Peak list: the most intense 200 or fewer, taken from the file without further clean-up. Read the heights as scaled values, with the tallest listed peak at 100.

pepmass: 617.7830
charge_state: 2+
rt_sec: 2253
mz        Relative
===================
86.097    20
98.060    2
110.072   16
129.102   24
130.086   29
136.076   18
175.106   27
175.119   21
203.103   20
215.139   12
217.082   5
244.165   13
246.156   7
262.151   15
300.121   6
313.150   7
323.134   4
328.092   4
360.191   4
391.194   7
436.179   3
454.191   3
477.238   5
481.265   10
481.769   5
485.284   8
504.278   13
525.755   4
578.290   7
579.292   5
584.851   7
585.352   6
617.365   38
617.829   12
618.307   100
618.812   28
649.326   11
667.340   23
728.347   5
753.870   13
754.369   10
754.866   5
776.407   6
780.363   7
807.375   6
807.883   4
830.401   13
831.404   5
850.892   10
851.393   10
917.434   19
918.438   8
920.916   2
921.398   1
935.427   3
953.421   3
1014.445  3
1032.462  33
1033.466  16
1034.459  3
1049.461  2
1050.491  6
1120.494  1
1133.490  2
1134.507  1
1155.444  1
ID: TTDSYYLESR 99%
Monoisotopic mass: 1233.5513 Da
Mass error: +0.1 ppm
Explained intensity: 38%
Residues whose order the peaks leave open: none
Peak annotations: 86.097 imm(L/I); 136.076 imm(Y); 175.106 a2; 175.119 y1; 203.103 b2; 217.082 int(TD); 262.151 y2; 300.121 b3-18; 391.194 y3; 504.278 y4; 649.326 y5-18; 667.340 y5; 830.401 y6; 831.404 y6 isotope; 917.434 y7; 918.438 y7 isotope; 1014.445 y8-18; 1032.462 y8; 1033.466 y8 isotope

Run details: Sample source (organism): Mus musculus. Nuclear extracts from 50 million cells, sonication and Benzonase digestion, overnight GFP-trap magnetic agarose immunoprecipitation, five washes. Recorded for this sample: material: nuclear extract; extract: GFP-trap immunoprecipitate. The peptides come from proteins digested with trypsin. How were the spectra acquired? On Q Exactive HF-X, using HCD.